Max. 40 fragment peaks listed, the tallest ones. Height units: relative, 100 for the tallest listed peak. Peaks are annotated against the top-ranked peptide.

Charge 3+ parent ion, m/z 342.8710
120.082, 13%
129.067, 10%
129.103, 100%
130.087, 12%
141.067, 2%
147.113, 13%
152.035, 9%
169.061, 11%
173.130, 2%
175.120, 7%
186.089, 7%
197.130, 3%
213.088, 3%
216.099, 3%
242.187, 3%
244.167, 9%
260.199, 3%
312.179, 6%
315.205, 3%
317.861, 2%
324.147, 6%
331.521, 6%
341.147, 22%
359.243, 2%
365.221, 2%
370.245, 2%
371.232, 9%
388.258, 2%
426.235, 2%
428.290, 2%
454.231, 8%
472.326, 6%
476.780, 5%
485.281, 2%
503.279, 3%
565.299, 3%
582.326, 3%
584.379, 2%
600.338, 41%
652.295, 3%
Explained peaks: y1-H2O 129.103; y1-NH3 130.087; y1 147.113; b2-NH3 169.061; b2 186.089; y2-H2O 242.187; y2 260.199; internal PDQ 341.147; y3-H2O 370.245; y3-NH3 371.232; y3 388.258; internal PDQL 454.231; y8-NH3²⁺ 476.780; y8²⁺ 485.281; y4 503.279; y5-H2O 582.326; y5 600.338
Best candidate: GQLKPDQLK (prob. 99%)
Modifications: none; Formula: C45H79N13O14; Calculated monoisotopic mass: 1025.5869 Da; Mass error: +4.1 ppm; Bonds covered: 7 of 8; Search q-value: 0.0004; Measured neutral mass: 1025.591 Da; Residues the ladder does not order: L3-K4

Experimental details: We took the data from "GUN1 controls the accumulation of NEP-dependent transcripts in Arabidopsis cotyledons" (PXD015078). In terms of species, the sample is from Arabidopsis thaliana. Soluble protein extracts from 6-day-old seedlings grown on plates with or without the plastid translation inhibitor lincomycin were analysed by DDA proteomics to find chloroplast transit peptide fragments. Wild type and gun1 mutants were compared; the runs here are wild type (Col-0) only. The proteins had been digested by trypsin. These spectra were measured on Q Exactive.